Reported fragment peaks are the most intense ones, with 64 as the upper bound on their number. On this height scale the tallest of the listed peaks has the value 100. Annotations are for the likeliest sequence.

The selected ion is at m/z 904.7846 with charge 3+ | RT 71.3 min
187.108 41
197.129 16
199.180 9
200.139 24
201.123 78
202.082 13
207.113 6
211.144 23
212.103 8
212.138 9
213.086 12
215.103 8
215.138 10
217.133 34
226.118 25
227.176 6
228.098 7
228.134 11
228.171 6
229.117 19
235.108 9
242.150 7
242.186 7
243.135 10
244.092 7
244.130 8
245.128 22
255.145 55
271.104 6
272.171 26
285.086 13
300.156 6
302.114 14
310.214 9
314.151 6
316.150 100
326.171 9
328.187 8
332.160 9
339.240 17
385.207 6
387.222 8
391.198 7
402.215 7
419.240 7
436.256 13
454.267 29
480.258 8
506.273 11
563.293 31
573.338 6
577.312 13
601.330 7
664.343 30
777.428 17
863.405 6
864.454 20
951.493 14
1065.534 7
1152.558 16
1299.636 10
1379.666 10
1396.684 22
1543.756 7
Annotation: 272.17: y2 +PR, 419.24: y3 +F, 506.27: y4 +S, 577.31: y5 +A, 664.34: y6 +S, 777.43: y7 +L, 864.45: y8 +S, 951.49: y9 +S, 1065.53: y10 +N, 1152.56: y11 +S, 1299.64: y12 +F, 1396.68: y13 +P, 1543.76: y14 +F, 201.12: b2 +SL, 316.15: b3 +D, 255.15: y2-NH3, 402.22: y3-NH3, 245.13: y4-NH3 2+, 1379.67: y13-NH3, 187.11: internal DV-CO, 202.08: internal SN, 207.11: internal FS-CO, 211.14: internal PL, 213.09: internal DP, 215.10: internal DV, 229.12: internal LD, 235.11: internal FS, 242.19: internal LK, 244.13: internal KD, 302.11: internal WD, 314.15: internal PFS-H2O, 326.17: internal DPL, 328.19: internal LDV, 332.16: internal PFS, 339.24: internal PLK, 391.20: internal KDF, 454.27: internal DPLK
Candidate sequences:
1) SLDVWDPLKDFPFSNSSLSASFPR (near certain)
Modified residues: none | Precursor mass error: +3.3 ppm | Cleavages seen: 15 of 23 | Neutral mass: 2711.332 Da | Peptide ends: one end was not made by the enzyme | Stretches of unproven order: S1-L2, V4-D10, P23-R24

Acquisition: Digested with trypsin. How were the ions fragmented? By HCD.